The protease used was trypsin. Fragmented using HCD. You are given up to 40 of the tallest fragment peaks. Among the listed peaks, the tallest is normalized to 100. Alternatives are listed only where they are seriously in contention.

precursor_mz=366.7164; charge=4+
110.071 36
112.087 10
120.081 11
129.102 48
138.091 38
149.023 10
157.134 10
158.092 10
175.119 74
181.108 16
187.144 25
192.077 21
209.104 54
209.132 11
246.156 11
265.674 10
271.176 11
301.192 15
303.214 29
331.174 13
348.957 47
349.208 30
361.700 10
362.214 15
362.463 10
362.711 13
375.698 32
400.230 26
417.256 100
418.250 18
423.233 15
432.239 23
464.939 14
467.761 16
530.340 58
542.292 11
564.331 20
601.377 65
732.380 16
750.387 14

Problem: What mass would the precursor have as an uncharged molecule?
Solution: The expression (m/z − 1.00728) × 4 evaluates to 1462.836 Da.

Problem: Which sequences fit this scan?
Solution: AHKPGSATIALNKR
Match probability: 0.99

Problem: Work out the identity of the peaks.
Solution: 110.071 [imm. H], 112.087 [imm. R-NH3], 158.092 [y1-NH3], 175.119 [y1], 181.108 [a2], 209.104 [b2], 209.132 [y3 2+], 265.674 [y4 2+], 301.192 [y5 2+], 303.214 [y2], 348.957 [y13 4+], 349.208 [y13 4+ iso1], 362.214 [p-H2O 4+], 362.463 [p-NH3 4+], 362.711 [p-NH3 4+ iso1], 375.698 [b8 2+], 400.230 [y3-NH3], 417.256 [y3], 423.233 [b9-H2O 2+], 432.239 [b9 2+], 464.939 [y13 3+], 467.761 [b10 2+], 530.340 [y4], 564.331 [y11 2+], 601.377 [y5], 732.380 [b8-H2O], 750.387 [b8]